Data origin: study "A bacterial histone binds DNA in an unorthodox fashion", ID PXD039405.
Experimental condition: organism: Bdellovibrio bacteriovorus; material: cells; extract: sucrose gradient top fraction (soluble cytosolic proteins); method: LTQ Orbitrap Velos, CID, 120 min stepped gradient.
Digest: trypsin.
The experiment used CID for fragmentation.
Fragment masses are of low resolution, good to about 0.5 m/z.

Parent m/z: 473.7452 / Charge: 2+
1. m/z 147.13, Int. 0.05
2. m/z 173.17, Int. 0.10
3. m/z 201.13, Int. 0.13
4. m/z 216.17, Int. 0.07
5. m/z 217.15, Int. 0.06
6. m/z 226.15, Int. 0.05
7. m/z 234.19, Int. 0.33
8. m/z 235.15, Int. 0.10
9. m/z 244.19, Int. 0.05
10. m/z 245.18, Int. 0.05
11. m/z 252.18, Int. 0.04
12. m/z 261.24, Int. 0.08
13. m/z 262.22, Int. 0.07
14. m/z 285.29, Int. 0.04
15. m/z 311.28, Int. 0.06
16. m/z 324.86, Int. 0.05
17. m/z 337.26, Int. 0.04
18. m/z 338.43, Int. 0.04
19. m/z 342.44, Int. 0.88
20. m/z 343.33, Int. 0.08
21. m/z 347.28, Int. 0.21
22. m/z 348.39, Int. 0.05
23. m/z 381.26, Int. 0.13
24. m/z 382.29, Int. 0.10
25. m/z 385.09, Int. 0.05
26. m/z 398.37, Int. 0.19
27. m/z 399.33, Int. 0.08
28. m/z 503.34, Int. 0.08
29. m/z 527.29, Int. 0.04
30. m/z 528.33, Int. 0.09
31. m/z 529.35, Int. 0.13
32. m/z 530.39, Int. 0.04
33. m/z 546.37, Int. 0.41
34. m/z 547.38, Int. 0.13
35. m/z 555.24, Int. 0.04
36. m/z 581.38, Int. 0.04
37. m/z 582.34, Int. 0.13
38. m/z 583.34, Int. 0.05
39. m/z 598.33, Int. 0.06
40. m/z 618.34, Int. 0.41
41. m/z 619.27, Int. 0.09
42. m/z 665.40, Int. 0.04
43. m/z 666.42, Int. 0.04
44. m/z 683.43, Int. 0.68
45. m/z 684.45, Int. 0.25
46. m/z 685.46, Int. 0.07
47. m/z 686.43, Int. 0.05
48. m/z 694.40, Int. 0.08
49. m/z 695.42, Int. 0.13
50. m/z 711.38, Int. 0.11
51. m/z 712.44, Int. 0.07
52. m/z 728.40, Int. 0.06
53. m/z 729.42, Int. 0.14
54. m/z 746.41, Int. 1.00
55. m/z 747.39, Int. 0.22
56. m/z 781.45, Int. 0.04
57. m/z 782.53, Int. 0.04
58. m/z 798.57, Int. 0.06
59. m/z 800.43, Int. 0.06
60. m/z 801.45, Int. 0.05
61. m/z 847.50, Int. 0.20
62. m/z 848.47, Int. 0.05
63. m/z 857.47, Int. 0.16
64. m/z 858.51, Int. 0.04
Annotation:
- 147.13: y1
- 173.17: a2
- 201.13: b2
- 244.19: y2-NH3
- 261.24: y2
- 311.28: b3-H2O
- 503.34: y4
- 555.24: b5-H2O
- 618.34: y5
- 619.27: y5 13C
- 728.40: y6-H2O
- 729.42: y6-NH3
- 746.41: y6
- 747.39: y6 13C
- 800.43: b7
- 847.50: y7
- 848.47: y7 13C
Rank 1: VTQDEINK
Probability: 99%
Mods: none; Molecular formula: C39H67N11O16; Theoretical neutral mass: 945.4767 Da; Mass error: -0.9 ppm; Matched intensity: 33%; Bonds covered: 6 of 7; Species: Bdellovibrio bacteriovorus; Measured neutral mass: 945.476 Da